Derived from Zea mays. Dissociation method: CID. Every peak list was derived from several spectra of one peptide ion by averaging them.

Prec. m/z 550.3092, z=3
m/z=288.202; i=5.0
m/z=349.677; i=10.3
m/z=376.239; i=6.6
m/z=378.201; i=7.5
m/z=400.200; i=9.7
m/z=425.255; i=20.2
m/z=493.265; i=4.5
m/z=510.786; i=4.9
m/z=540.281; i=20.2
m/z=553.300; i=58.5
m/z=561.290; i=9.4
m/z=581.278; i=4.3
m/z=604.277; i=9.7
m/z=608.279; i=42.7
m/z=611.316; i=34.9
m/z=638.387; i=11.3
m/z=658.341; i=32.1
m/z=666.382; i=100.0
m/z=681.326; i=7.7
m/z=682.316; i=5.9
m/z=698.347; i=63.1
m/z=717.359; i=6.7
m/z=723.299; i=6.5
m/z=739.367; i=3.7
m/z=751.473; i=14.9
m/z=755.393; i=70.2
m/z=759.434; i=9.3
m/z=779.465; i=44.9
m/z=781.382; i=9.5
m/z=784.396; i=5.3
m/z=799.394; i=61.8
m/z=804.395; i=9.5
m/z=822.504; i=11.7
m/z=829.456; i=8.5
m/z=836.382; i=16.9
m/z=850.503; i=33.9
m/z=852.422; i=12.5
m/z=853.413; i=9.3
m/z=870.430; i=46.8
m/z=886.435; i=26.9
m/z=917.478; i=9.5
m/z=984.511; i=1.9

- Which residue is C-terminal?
  Arginine [R].

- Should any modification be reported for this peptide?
  No modification to report.

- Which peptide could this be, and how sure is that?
  1. ALRPDLLATSADHLR: 0.99

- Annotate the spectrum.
  * 288.20 = y2
* 349.68 = y6(2+)
* 400.20 = y7(2+)
* 425.26 = y3
* 510.79 = b10-H2O(2+)
* 540.28 = y4
* 553.30 = b5
* 611.32 = y5
* 638.39 = a6
* 666.38 = b6
* 681.33 = y6-NH3
* 698.35 = y6
* 751.47 = a7
* 779.47 = b7
* 781.38 = y7-H2O
* 799.39 = y7
* 822.50 = a8
* 850.50 = b8
* 852.42 = y8-H2O
* 853.41 = y8-H2O 13C
* 870.43 = y8

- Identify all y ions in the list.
  y2, y3, y4, y5, y6, y7 and y8.

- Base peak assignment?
  For m/z 666.382, the assignment is b6: the first 6 residues (ALRPDL), charge 1+.

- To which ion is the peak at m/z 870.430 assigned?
  m/z 870.430 is due to y8, that is, the last 8 residues (ATSADHLR), charge 1+.

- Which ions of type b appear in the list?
  b5, b6, b7 and b8.